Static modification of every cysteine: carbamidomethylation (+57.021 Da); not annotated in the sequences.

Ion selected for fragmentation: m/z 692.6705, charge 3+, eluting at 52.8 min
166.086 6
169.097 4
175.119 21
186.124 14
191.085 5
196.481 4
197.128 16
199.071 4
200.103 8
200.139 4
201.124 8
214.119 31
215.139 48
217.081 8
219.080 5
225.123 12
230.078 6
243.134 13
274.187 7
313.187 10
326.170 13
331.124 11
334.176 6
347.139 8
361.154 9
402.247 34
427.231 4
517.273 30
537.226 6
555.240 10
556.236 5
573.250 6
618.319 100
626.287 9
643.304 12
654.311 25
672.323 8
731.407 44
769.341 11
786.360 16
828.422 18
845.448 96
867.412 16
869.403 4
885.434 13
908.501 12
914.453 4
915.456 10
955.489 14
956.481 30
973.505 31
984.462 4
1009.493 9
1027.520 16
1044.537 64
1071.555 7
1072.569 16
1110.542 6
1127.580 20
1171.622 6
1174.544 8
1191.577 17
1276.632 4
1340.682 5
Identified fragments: 175.119: y1 +R | 274.187: y2 +V | 402.247: y3 +Q | 517.273: y4 +D | 618.319: y5 +T | 731.407: y6 +L | 845.448: y7 +N | 973.505: y8 +Q | 1044.537: y9 +A | 1191.577: y10 +M(+15.99) | 243.134: b2 +EL | 573.250: b5 +TDN | 672.323: b6 +V | 786.360: b7 +N | 885.434: b8 +V | 828.422: y7-NH3 | 955.489: y8-H2O | 956.481: y8-NH3 | 1027.520: y9-NH3 | 1127.580: y10-CH4SO | 1174.544: y10-NH3 | 225.123: b2-H2O | 326.170: b3-H2O | 555.240: b5-H2O | 654.311: b6-H2O | 769.341: b7-NH3 | 867.412: b8-H2O | 215.139: a2 | 186.124: internal NV-CO | 191.085: internal M(+15.99)A-CO | 199.071: internal TD-H2O | 200.103: internal AQ | 214.119: internal NV | 217.081: internal TD | 219.080: internal M(+15.99)A | 230.078: internal DN | 313.187: internal VNV | 331.124: internal TDN | 347.139: internal M(+15.99)AQ | 361.154: internal NVM(+15.99) | 427.231: internal NVNV
Peptide candidates:
1. ELTDNVNVM(+15.99)AQNLTDQVR - 0.99
Theoretical neutral mass: 2074.9953 Da | Matched intensity: 84% | Bond coverage: 14 of 17 | Precursor neutral mass: 2074.990 Da

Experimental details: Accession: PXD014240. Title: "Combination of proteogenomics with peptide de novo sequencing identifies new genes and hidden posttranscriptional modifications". The biological source of the sample is Sordaria macrospora. Recorded for this sample: strain: R19027 (wild type); genotype: wild type; genome: PRJNA391581; material: mycelium; time: 7 days; medium: BMM liquid medium; method: trypsin digestion, pH 8. enzyme=trypsin.